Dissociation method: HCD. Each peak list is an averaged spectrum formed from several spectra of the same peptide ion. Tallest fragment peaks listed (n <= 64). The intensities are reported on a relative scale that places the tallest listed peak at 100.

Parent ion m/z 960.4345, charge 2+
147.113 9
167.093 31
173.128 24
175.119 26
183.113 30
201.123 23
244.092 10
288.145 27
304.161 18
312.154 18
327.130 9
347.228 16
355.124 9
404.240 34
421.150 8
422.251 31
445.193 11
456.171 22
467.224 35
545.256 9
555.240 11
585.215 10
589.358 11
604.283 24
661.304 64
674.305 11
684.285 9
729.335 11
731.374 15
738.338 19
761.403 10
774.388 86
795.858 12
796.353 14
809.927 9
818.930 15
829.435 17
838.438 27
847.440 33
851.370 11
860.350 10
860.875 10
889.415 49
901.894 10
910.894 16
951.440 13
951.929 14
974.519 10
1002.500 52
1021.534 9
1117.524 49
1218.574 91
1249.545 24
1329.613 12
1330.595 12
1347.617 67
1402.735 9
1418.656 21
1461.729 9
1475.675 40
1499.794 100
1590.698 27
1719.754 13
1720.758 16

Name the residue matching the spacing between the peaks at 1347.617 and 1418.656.
With a residue mass of 71.037, alanine (A) matches the gap of 71.039.

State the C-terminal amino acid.
R = arginine.

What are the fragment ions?
mz,ion
173.128,a2
175.119,y1
183.113,b2-H2O
201.123,b2
244.092,internal-DGA
304.161,y2
312.154,b3-H2O
445.193,b4
467.224,y3
555.240,b6-H2O
604.283,y4
661.304,y5
674.305,y11++
684.285,b7-H2O
729.335,y13-H2O++
738.338,y13++
774.388,y6
795.858,y14++
796.353,y14++ 13C
851.370,y15-H2O++
889.415,y7
901.894,y16-H2O++
910.894,y16++
951.929,parent-NH3++
1002.500,y8
1117.524,y9
1218.574,y10
1329.613,y11-H2O
1330.595,y11-NH3
1347.617,y11
1418.656,y12
1475.675,y13
1590.698,y14
1719.754,y15
1720.758,y15 13C

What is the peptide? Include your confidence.
VTEDGAETDLDLGHYER [99%]

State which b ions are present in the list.
b2 and b4.

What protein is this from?
CTP synthase (pyrG, P0A7E5), residues 62 to 78.

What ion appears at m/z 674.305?
mz=674.305; ion=y11++; description=the last 11 residues (ETDLDLGHYER), charge 2+

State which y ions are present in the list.
y1, y2, y3, y4, y5, y6, y7, y8, y9, y10, y11, y12, y13, y14, y15 and y16.